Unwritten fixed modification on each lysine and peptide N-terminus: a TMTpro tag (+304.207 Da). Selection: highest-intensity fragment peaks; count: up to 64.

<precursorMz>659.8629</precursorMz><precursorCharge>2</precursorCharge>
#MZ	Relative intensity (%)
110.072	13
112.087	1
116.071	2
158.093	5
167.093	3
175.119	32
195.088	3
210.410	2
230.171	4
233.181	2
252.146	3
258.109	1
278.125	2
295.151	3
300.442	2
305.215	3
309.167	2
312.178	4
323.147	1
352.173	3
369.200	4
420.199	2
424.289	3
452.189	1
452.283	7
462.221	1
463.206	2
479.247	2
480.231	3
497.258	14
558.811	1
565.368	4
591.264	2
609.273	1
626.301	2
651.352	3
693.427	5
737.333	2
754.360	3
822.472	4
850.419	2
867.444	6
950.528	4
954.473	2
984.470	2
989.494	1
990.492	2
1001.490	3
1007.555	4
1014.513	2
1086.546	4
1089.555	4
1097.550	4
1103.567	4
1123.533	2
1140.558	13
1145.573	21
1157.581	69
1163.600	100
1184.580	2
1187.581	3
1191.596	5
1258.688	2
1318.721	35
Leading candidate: FLQEQGHR - 0.99
Molecular formula: C52[13C]7H92N16[15N]2O16
Share of listed intensity explained: 38%
Backbone bonds with an ion: 7 of 7
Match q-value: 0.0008
Protein: Complement component C8 gamma chain (C8G, P07360)
Precursor neutral mass: 1317.711 Da
Order not fixed by the main ion series: none
Fragment assignments:
- 1318.721: p
- 175.119: y1
- 497.258: y4
- 110.072: immonium H
- 452.283: b1
- 867.444: y7
- 693.427: b3
- 158.093: y1-NH3
- 565.368: b2
- 950.528: b5
- 822.472: b4
- 312.178: y2
- 1007.555: b6
- 369.200: y3
- 651.352: p-NH3^2+
- 352.173: y3-NH3
- 295.151: y2-NH3
- 305.215: intact tag
- 754.360: y6
- 424.289: a1
- 480.231: y4-NH3
- 850.419: y7-NH3
- 626.301: y5
- 737.333: y6-NH3
- 479.247: y4-H2O
- 323.147: int(QGH)
- 609.273: y5-NH3
- 452.189: int(EQGH)
- 112.087: immonium R-NH3

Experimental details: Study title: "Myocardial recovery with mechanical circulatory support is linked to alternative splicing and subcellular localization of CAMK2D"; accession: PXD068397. Sample: Homo sapiens. For digestion, trypsin was used. The data come from Q Exactive HF-X. These are deconvoluted peaks, so an ion of higher charge, the precursor included, can appear at its 1+ m/z.